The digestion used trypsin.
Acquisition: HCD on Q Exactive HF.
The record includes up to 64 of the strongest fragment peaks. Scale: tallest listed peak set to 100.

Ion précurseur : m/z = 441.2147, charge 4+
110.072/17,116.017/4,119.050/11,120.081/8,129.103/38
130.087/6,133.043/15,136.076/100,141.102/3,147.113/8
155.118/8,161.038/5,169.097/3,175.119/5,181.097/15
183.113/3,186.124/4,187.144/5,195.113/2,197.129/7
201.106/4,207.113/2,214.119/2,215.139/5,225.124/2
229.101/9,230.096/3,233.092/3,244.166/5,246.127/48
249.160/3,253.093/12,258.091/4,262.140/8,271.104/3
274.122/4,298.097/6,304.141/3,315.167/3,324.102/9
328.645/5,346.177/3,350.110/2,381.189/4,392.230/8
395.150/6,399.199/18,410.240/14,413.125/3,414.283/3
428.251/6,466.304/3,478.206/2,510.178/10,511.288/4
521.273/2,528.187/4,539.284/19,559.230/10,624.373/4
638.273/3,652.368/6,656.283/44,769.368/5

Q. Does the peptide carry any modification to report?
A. Yes, the peptide has carbamidomethylation on C8 and carbamidomethylation on C11.

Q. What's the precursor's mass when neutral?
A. Taking the proton mass 1.00728 off the m/z and then multiplying by 4 gives 1760.830 Da.

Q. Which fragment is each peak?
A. [(136.076, "Imm-Y"), (246.127, "int. C(cam)L-CO"), (656.283, "y5"), (129.103, "y1-H2O"), (539.284, "b5-H2O"), (399.199, "y3"), (110.072, "Imm-H"), (133.043, "Imm-C(cam)"), (410.240, "b4-H2O"), (253.093, "int. HD"), (559.230, "y4"), (510.178, "int. PC(cam)HD"), (324.102, "int. YC(cam)"), (262.140, "y2"), (147.113, "y1"), (130.087, "y1-NH3"), (428.251, "b4"), (652.368, "b6-H2O"), (298.097, "int. C(cam)H"), (395.150, "int. PC(cam)H"), (215.139, "a2"), (328.645, "y5++"), (769.368, "y6"), (258.091, "int. PC(cam)"), (274.122, "int. C(cam)L"), (381.189, "y3-H2O"), (186.124, "int. KG"), (315.167, "int. KGE"), (413.125, "int. C(cam)HD"), (230.096, "int. PC(cam)-CO"), (638.273, "y5-H2O"), (225.124, "b2-H2O")]

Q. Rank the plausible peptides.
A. ELKGELYC(cam)LPC(cam)HDK (prob. 0.99)

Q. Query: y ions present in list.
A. y1, y2, y3, y4, y5 and y6.

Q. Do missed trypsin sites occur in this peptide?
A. 1 missed, following K3.